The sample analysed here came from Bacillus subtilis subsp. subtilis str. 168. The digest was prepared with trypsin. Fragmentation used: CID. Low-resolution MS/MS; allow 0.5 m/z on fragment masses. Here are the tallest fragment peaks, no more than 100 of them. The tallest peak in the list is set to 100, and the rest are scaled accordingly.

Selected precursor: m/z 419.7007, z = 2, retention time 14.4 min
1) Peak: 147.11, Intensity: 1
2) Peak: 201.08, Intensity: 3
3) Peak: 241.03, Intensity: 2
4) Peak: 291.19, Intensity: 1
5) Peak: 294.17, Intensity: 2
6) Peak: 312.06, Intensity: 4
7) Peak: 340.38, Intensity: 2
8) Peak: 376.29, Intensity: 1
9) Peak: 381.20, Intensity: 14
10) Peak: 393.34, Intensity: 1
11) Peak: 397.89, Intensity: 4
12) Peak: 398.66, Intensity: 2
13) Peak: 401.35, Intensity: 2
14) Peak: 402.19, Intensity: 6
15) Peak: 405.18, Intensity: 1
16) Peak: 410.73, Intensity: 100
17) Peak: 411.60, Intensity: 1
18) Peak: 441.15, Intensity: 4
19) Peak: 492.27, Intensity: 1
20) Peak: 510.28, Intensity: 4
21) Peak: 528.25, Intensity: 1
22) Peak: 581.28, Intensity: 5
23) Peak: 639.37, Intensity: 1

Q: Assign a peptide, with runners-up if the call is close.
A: QEAESFK
Confidence: very high
Competing matches: n/a

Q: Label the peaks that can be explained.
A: 147.11 y(1); 241.03 b(2)-NH3; 294.17 y(2); 312.06 b(3)-NH3; 381.20 y(3); 410.73 prec-H2O++; 441.15 b(4)-NH3; 510.28 y(4); 581.28 y(5)

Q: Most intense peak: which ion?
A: At m/z 410.73: prec-H2O++, corresponding to the whole peptide after loss of water.

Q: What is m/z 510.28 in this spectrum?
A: Ion y(4) is the peak at m/z 510.28: the last 4 residues (ESFK), charge 1+.

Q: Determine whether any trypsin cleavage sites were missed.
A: Count: 0.

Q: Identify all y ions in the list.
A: y1, y2, y3, y4 and y5.